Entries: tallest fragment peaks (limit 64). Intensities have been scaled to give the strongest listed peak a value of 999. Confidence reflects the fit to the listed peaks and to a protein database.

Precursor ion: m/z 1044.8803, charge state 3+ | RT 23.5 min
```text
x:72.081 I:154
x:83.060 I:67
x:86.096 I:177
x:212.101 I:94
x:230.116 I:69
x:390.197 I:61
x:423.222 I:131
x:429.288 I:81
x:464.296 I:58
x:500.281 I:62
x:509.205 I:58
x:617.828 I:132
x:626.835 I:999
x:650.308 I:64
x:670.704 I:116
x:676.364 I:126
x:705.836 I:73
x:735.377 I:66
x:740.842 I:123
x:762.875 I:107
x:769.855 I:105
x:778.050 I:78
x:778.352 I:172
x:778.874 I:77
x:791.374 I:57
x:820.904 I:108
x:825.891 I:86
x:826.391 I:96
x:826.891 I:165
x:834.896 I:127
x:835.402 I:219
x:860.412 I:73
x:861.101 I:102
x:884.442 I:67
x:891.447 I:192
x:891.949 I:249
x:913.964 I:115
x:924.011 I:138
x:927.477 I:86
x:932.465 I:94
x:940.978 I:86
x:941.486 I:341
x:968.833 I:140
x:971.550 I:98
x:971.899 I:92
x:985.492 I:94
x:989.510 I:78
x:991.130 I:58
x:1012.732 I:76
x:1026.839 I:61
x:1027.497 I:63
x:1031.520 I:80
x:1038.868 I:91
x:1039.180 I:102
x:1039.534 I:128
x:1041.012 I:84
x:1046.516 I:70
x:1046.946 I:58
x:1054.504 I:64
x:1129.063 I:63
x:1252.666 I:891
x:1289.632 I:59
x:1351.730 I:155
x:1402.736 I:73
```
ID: QTVGLGQAGDHQSFEILVPPLDGQSSKPAR (60%)
Ions assigned: imm(V) 72.081 | imm(L/I) 86.096 | b2-18 212.101 | b2 230.116 | internal PPLD 423.222 | y12-18^2+ 617.828 | y12^2+ 626.835 | y13^2+ 676.364 | b15-17^2+ 769.855 | b15^2+ 778.352 | b16-18^2+ 825.891 | b16-17^2+ 826.391 | b16-17^2+ iso1 826.891 | b16^2+ 834.896 | b16^2+ iso1 835.402 | b17^2+ 891.447 | b17^2+ iso1 891.949 | y9-18 927.477 | b18-17^2+ 932.465 | b18^2+ 940.978 | b19^2+ 989.510 | p-18^3+ 1038.868 | p-17^3+ 1039.180 | b11-18 1046.516 | y12 1252.666 | y13 1351.730 | y27^2+ 1402.736

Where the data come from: The analysed material came from Equus caballus. enzyme=trypsin. Fragmentation was done with CID.